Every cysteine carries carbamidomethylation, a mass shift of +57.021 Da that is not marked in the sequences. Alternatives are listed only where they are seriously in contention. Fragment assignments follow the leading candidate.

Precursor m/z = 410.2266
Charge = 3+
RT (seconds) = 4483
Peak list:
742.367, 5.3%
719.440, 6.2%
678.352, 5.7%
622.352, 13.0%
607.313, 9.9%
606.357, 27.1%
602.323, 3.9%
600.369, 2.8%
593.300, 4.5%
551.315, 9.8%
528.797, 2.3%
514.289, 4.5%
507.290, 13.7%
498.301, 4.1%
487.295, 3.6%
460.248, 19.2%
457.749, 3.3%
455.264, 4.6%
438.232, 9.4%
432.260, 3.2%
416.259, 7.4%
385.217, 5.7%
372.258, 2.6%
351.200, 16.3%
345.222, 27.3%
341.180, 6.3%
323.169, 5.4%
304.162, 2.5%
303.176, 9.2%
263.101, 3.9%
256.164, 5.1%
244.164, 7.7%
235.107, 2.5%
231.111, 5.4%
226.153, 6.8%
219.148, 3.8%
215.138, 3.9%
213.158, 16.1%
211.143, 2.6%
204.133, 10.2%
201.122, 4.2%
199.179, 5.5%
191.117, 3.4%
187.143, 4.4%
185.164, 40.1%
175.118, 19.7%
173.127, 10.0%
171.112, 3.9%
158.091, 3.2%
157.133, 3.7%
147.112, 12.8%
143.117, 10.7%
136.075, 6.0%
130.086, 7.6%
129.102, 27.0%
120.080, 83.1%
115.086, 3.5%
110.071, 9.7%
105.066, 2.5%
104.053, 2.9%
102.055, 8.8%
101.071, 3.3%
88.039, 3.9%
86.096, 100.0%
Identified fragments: 86.096: immonium L/I, 88.039: immonium D, 105.066: b2-NH3²⁺, 120.080: immonium F, 143.117: int. GI-CO, 158.091: y1-NH3, 171.112: int. GI, 175.118: y1, 211.143: int. PL, 226.153: b2, 235.107: int. FD-CO, 263.101: int. FD, 304.162: y5²⁺, 323.169: b3-H2O, 341.180: b3, 345.222: y3, 385.217: b7²⁺, 438.232: b4, 460.248: y4, 551.315: b5, 607.313: y5, 622.352: b6, 678.352: y6
Candidate: KPDPLAFDGIR [almost certain]
Modifications: none
Calculated monoisotopic mass: 1227.6612 Da
Mass error: -2.6 ppm
Taxon: Sparus aurata
Measured neutral mass: 1227.658 Da
Stretches of unproven order: K1-P2, G9-I10

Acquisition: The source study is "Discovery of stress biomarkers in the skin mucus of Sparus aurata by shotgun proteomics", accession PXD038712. Organism(s): Sparus aurata. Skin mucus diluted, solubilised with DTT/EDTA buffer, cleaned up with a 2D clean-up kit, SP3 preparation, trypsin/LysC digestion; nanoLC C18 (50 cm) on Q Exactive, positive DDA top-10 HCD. Sample conditions: material: skin mucus; treatment: hypoxia. For digestion, trypsin was used. MS used: Q Exactive.